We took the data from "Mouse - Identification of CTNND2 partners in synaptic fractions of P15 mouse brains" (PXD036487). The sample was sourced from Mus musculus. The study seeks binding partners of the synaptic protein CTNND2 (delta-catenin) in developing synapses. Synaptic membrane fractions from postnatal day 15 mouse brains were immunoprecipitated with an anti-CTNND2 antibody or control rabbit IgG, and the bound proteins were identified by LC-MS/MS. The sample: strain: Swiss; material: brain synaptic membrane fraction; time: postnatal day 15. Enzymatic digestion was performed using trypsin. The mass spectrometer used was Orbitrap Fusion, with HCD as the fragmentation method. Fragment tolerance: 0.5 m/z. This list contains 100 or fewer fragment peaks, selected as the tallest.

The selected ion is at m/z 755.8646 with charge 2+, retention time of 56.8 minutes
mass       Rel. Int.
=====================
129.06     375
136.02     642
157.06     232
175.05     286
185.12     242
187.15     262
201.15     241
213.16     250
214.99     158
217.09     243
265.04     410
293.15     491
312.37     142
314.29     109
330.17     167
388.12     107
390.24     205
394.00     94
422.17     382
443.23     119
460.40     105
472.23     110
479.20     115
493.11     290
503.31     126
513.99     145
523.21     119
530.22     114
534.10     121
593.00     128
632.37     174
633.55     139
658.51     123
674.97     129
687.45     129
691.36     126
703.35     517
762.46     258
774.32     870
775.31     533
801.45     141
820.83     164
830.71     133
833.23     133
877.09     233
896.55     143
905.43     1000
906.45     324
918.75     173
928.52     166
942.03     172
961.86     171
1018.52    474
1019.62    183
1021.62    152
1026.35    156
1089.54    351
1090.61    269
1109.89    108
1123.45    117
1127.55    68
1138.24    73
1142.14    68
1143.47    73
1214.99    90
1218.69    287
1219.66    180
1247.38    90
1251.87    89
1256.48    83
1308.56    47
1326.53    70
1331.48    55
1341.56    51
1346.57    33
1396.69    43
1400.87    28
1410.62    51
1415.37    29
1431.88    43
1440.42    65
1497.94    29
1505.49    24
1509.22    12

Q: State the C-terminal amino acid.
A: Arginine, R.

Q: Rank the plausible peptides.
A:
1) YEEALMAAEISQR, probability 0.99

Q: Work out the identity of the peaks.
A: y1-H2O at 157.06 | y1 at 175.05 | a2 at 265.04 | b2 at 293.15 | y3 at 390.24 | b3 at 422.17 | b4 at 493.11 | y4 at 503.31 | y5 at 632.37 | y6 at 703.35 | y7 at 774.32 | y7 M+1 at 775.31 | y8 at 905.43 | y8 M+1 at 906.45 | y9 at 1018.52 | y9 M+1 at 1019.62 | y10 at 1089.54 | y10 M+1 at 1090.61 | y11 at 1218.69 | y11 M+1 at 1219.66 | a12 at 1308.56

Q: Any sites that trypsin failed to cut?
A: The peptide contains none.